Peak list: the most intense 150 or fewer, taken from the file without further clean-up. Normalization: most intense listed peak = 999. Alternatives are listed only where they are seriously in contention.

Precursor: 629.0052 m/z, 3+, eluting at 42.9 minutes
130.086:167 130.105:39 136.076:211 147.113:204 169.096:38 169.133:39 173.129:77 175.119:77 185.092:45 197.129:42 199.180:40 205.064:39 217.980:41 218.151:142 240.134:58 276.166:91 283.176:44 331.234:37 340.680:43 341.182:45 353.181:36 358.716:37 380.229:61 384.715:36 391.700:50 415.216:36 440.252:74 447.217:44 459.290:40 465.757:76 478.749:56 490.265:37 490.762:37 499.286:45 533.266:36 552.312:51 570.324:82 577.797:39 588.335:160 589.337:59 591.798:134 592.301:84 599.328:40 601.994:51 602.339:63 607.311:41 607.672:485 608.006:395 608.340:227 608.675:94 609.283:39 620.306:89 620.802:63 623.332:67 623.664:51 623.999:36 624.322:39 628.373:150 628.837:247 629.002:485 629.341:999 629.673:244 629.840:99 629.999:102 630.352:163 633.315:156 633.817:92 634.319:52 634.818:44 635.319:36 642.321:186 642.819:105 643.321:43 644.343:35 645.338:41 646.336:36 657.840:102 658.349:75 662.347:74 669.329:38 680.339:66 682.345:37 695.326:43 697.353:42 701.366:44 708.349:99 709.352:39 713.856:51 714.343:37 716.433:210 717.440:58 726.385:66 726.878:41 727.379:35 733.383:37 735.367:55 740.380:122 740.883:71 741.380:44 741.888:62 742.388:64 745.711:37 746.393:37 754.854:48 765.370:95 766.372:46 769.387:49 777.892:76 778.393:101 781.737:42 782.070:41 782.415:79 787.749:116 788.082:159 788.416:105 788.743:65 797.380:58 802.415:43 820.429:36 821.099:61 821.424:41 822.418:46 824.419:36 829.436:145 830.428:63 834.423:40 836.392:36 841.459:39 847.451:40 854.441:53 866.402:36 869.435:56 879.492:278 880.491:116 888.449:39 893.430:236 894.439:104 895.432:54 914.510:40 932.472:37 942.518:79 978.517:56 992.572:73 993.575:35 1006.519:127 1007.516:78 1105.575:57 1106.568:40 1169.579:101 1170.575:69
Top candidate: GM[+15.9949]FRTVGQLYKEQLAK
Estimated probability: 0.99
Modified residues: oxidation on M2; Elemental formula: C84H137N23O24S; Theoretical neutral mass: 1883.9928 Da; Share of listed intensity explained: 53%; Cleavages seen: 12 of 15; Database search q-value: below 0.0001; Protein: Myosin-9 (Myh9, Q8VDD5); Species: Mus musculus; Precursor neutral mass: 1883.994 Da
Labelled peaks: y1-17 = 130.086, imm. Y = 136.076, y1 = 147.113, b2 = 205.064, y2 = 218.151, y3 = 331.234, y6(2+) = 358.716, y7(2+) = 440.252, b8(2+) = 447.217, y4 = 459.290, KEQL internal = 499.286, y9-17(2+) = 552.312, y5-18 = 570.324, y5 = 588.335, y5+i = 589.337, prec-64(3+) = 607.672, prec-64(3+)+i = 608.006, prec-64(3+)+2i = 608.340, prec-64(3+)+3i = 608.675, b5 = 609.283, prec-17(3+) = 623.332, prec-17(3+)+i = 623.664, prec-17(3+)+2i = 623.999, prec(3+) = 629.002, prec(3+)+i = 629.341, prec(3+)+2i = 629.673, b6 = 708.349, b6+i = 709.352, b12(2+) = 713.856, y6 = 716.433, y6+i = 717.440, b7 = 765.370, b7+i = 766.372, b13-17(2+) = 769.387, b13(2+) = 777.892, b13(2+)+i = 778.393, b8-64 = 829.436, b14(2+) = 834.423, y7 = 879.492, y7+i = 880.491, b8 = 893.430, b8+i = 894.439, b9-64 = 942.518, a9 = 978.517, y8 = 992.572, y8+i = 993.575, b9 = 1006.519, b9+i = 1007.516, b10-64 = 1105.575, b10 = 1169.579, b10+i = 1170.575

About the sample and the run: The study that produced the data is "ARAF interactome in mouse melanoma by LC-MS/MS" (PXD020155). The sample derives from Mus musculus. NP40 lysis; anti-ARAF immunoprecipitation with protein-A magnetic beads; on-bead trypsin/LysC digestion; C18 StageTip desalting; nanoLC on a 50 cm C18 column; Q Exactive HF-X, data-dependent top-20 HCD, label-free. Conditions of this sample: strain: NRAS-mutated mouse melanoma cells; material: cultured melanoma cells; medium: HAM F-12 with 10% fetal bovine serum; extract: anti-ARAF immunoprecipitation, on-bead tryptic digest. Cleaved with trypsin. Fragmentation was carried out by HCD, with Q Exactive HF-X as the instrument.